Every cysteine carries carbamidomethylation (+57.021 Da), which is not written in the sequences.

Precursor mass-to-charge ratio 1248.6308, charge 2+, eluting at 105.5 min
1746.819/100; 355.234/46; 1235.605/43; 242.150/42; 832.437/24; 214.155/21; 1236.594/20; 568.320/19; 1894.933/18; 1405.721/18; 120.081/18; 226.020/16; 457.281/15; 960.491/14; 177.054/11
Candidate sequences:
* QLIFTFPEDAVTSSGAPFWSAPK: fairly high
Calculated monoisotopic mass: 2495.2373 Da; Intensity explained: 77%; Precursor neutral mass: 2495.247 Da; Order not fixed by the main ion series: Q1-L2, F4-F6, P7-D9, A10-V11, T12-S14, G15-A16, P17-K23
Annotation: 832.44 (y7) | 960.49 (y9) | 1235.61 (y12) | 1405.72 (y14) | 1746.82 (y17) | 242.15 (b2) | 355.23 (b3) | 214.16 (a2) | 120.08 (imm(F))

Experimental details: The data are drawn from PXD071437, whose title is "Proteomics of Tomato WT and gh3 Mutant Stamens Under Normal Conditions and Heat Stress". Organism of origin: Solanum lycopersicum. The sample: strain: Micro-Tom; material: stamens from 10 mm floral buds. Cleavage enzyme: trypsin. The instrument was Q Exactive.